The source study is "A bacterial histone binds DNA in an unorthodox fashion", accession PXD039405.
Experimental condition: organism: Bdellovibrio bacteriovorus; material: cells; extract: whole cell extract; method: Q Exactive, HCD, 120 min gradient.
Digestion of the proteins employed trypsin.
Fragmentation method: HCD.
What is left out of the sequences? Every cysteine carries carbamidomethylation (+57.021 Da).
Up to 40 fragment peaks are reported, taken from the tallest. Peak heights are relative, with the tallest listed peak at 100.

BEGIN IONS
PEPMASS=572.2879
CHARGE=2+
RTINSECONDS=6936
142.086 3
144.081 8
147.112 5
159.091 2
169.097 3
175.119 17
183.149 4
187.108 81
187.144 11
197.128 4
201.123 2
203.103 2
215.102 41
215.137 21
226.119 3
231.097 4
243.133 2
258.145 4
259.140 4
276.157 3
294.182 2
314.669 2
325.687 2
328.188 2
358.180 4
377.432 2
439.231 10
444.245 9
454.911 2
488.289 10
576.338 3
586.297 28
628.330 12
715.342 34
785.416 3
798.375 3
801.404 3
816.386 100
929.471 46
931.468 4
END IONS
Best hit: DVITEFYTR
Match probability: 0.99
Elemental formula: C52H78N12O17
Monoisotopic mass: 1142.5608 Da
Mass error: +0.4 ppm
Backbone bonds with an ion: 6 of 8
Protein: Uncharacterized protein (B9G79_00790, A0A1Z3N447)
Residues whose order the peaks leave open: D1-V2, Y7-T8
Ions assigned: 175.119 is y1, 439.231 is y3, 586.297 is y4, 715.342 is y5, 816.386 is y6, 929.471 is y7, 215.102 is b2, 328.188 is b3, 259.140 is y2-NH3, 798.375 is y6-H2O, 187.108 is a2, 187.144 is internal IT-CO, 197.128 is internal IT-H2O, 203.103 is internal TE-CO, 215.137 is internal IT, 231.097 is internal TE